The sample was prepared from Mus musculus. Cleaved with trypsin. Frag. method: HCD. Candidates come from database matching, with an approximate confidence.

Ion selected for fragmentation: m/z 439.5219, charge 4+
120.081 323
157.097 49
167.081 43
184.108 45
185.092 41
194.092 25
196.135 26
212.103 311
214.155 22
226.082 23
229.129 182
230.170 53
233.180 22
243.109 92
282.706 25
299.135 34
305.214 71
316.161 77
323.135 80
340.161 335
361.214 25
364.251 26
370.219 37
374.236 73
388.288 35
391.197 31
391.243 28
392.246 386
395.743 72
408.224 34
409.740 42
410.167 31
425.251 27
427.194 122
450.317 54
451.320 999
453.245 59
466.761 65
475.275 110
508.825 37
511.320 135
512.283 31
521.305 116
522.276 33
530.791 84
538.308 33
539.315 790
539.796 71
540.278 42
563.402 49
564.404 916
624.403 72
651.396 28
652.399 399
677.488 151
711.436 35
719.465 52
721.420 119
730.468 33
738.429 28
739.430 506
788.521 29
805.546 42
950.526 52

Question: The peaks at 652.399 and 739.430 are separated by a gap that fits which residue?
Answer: The two peaks differ by 87.031; this matches serine (S), residue mass 87.032.

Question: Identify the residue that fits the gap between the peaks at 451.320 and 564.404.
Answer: The gap equals 113.084 and corresponds to leucine or isoleucine (L/I), which has a residue mass of 113.084.

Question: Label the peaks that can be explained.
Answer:
m/z 451.320: y_1 +K(+304.21)
m/z 564.404: y_2 +L
m/z 282.706: y_2²⁺
m/z 677.488: y_3 +I
m/z 805.546: y_4 +Q
m/z 508.825: y_6²⁺ +PN
m/z 392.246: b_1 +(+304.21)-S
m/z 539.315: b_2 +F
m/z 652.399: b_3 +L
m/z 739.430: b_4 +S
m/z 950.526: b_6 +PN
m/z 788.521: y_4-NH3
m/z 521.305: b_2-H2O
m/z 721.420: b_4-H2O
m/z 364.251: a_1
m/z 511.320: a_2
m/z 624.403: a_3
m/z 711.436: a_4
m/z 157.097: int. SP-CO
m/z 167.081: int. SP-H2O
m/z 184.108: int. PN-CO
m/z 185.092: int. SP
m/z 212.103: int. PN
m/z 243.109: int. NQ
m/z 299.135: int. SPN
m/z 340.161: int. PNQ
m/z 427.194: int. SPNQ
m/z 453.245: int. PNQI
m/z 120.081: immonium F
m/z 305.214: intact tag

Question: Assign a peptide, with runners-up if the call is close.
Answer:
1. (+304.21)-SFLSPNQILK(+304.21) [0.99]

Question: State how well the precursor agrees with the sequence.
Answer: The computed m/z is 439.5220; the error is therefore -0.1 ppm.